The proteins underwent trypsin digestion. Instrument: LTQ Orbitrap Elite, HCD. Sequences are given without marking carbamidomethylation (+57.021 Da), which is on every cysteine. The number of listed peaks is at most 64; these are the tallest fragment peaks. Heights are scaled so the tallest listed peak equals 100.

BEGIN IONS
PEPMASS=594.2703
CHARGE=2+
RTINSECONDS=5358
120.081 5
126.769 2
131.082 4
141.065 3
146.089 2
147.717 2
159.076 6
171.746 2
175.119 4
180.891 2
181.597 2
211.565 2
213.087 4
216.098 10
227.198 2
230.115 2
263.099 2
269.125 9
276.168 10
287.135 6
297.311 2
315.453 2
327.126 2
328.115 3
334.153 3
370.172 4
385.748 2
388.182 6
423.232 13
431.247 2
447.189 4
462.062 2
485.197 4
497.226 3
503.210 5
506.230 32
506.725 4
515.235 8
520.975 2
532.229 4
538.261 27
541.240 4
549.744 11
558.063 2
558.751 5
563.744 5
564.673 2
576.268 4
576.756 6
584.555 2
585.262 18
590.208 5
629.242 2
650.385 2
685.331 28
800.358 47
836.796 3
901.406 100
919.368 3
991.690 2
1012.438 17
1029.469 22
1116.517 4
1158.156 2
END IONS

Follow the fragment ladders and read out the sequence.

Precursor at m/z 594.2703 and 2+, hence neutral mass 1186.526 Da.

y ladder as read from the C-terminus, with water plus a proton (19.018) as the base:
y1 175.119: +156.101 = R
y2 276.168: +101.049 = T
y3 423.232: +147.064 = F
y4 538.261: +115.029 = D
y5 685.331: +147.070 = F
y6 800.358: +115.027 = D
y7 901.406: +101.048 = T
y8 1029.469: +128.063 = Q
Beyond the last y ion, up to the whole peptide (MH+): 158.06 = a gap that could be A + S, or G + T

b series, N-terminal residue first, counted from a proton (1.007):
b2 159.076: +158.069 = a gap that could be A + S, or G + T
b3 287.135: +128.059 = Q
b4 388.182: +101.047 = T
b5 503.210: +115.028 = D

These steps get as far as <158.069>QTDFDFTR, leaving the gaps open.

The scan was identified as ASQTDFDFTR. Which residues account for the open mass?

158.069: AS, 158.069 by calculation
The peptide's calculated mass is 1186.525 Da.

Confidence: 99%
Fragment annotation: 120.08 (imm(F)) | 131.08 (a2) | 141.07 (b2-H2O) | 159.08 (b2) | 175.12 (y1) | 216.10 (internal-SQ) | 230.12 (internal-QT) | 269.13 (b3-H2O) | 276.17 (y2) | 287.14 (b3) | 370.17 (b4-H2O) | 388.18 (b4) | 423.23 (y3) | 485.20 (b5-H2O) | 503.21 (b5) | 506.23 (y8-H2O^2+) | 506.73 (y8-NH3^2+) | 515.24 (y8^2+) | 538.26 (y4) | 549.74 (y9-H2O^2+) | 558.75 (y9^2+) | 585.26 (precursor-H2O^2+) | 685.33 (y5) | 800.36 (y6) | 901.41 (y7) | 1012.44 (y8-NH3) | 1029.47 (y8)